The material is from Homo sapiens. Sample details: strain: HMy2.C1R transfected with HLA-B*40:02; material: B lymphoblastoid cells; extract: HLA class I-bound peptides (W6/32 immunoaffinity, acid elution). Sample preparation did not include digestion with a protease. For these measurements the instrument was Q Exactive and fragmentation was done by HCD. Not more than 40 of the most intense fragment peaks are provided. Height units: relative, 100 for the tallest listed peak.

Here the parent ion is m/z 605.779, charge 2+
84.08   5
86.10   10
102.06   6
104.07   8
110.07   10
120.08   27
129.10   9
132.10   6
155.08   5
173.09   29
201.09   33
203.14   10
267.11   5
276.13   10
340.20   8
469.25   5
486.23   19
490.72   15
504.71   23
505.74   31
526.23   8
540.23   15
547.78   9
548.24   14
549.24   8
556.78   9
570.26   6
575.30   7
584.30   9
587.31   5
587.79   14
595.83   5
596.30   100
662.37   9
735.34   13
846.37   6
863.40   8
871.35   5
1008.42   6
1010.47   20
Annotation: 132.10 y1 +L | 203.14 y2 +A | 340.20 y3 +H | 735.34 y6 +EHE | 863.40 y7 +Q | 1010.47 y8 +F | 505.74 y8++ | 570.26 y9++ +E | 201.09 b2 +AE | 871.35 b7 | 1008.42 b8 +H | 504.71 b8++ | 540.23 b9++ +A | 846.37 y7-NH3 | 173.09 a2 | 267.11 EH internal | 276.13 FQ internal | 86.10 immonium L/I | 102.06 immonium E | 110.07 immonium H | 120.08 immonium F
Likeliest peptide: AEFQEHEHAL (99%)
Chemical formula: C53H75N15O18
Monoisotopic mass: 1209.5415 Da
Share of listed intensity explained: 52%
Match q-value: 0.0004
Neutral mass: 1209.543 Da